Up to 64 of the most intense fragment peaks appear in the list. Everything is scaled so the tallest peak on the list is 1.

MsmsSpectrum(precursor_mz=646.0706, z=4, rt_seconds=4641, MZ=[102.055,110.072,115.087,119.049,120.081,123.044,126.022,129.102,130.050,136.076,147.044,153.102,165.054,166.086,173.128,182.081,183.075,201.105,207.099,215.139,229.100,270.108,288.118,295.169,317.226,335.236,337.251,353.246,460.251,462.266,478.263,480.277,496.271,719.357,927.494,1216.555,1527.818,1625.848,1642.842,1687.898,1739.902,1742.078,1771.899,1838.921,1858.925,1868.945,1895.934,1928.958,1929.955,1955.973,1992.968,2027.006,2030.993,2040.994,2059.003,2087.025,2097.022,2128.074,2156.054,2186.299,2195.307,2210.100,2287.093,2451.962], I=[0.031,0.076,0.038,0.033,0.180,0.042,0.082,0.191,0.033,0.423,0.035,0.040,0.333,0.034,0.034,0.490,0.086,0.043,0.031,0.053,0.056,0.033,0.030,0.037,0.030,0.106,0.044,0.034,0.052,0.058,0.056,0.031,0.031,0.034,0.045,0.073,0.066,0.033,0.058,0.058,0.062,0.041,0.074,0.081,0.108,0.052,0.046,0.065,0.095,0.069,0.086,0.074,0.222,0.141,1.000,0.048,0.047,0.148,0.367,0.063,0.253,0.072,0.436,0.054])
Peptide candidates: {"[Acetyl]-SASEDVWRKDLKMIHGYPMIY": "90%"}
Chemical formula: C117H177N29O33S2
Backbone bonds with an ion: 9 of 20
Protein match: Sulfotransferase 1B1 (Sult1b1, Q9QWG7)
Species: Mus musculus
Observed mass: 2580.253 Da
Residues the ladder does not order: A2-S3, E4-D10, L11-H15
Peak labels:
  182.081 y1
  130.050 b1
  288.118 b3
  1216.555 b10
  1838.921 b15
  1895.934 b16
  2059.003 b17
  2156.054 b18
  719.357 b18+++
  2287.093 b19
  183.075 b2-H2O
  270.108 b3-H2O
  2040.994 b17-H2O
  102.055 a1
  201.105 int(PM-CO)
  229.100 int(PM)
  110.072 immonium H
  136.076 immonium Y

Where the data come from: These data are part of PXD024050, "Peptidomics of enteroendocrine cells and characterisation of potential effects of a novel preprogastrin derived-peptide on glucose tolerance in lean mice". Organism: Mus musculus. No enzymatic digestion preceded the measurement of these peptides. The peptides were measured on Q Exactive.